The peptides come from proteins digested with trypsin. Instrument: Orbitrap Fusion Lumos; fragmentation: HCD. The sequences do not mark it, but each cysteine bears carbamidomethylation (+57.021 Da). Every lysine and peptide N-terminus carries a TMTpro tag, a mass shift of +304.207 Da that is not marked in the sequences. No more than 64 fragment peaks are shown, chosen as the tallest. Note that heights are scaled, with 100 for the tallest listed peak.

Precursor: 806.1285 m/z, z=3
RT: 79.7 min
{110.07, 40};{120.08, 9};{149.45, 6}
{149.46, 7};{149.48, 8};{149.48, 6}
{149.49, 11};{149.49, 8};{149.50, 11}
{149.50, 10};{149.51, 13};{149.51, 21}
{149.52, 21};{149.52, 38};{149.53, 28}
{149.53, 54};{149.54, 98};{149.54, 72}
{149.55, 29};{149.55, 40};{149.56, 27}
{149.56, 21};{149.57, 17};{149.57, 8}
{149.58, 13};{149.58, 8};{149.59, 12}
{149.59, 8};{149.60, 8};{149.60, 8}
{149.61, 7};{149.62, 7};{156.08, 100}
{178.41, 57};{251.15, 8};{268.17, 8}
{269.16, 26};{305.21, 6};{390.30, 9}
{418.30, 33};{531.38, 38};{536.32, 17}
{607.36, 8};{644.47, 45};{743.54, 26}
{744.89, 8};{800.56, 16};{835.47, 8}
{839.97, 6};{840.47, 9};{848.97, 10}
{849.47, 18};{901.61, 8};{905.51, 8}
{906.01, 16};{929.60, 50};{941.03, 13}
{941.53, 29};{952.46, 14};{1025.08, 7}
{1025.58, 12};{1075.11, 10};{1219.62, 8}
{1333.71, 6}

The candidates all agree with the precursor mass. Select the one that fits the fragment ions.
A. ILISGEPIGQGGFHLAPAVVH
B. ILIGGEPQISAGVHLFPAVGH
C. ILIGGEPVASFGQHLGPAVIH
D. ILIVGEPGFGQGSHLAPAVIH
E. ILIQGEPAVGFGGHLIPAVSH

ILIVGEPGFGQGSHLAPAVIH, candidate D.

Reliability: 0.99
What each peak is: 156.08 [y1] | 269.16 [y2] | 536.32 [y5] | 607.36 [y6] | 1333.71 [y13] | 418.30 [b1] | 531.38 [b2] | 644.47 [b3] | 743.54 [b4] | 800.56 [b5] | 929.60 [b6] | 848.97 [b14++] | 905.51 [b15++] | 941.03 [b16++] | 1025.08 [b18++] | 251.15 [y2-H2O] | 839.97 [b14-H2O++] | 390.30 [a1] | 901.61 [a6] | 268.17 [int PAV] | 110.07 [H immonium] | 120.08 [F immonium] | 305.21 [tag ion] | 840.47 [b14-H2O++ M+1] | 849.47 [b14++ M+1] | 906.01 [b15++ M+1] | 941.53 [b16++ M+1] | 1025.58 [b18++ M+1]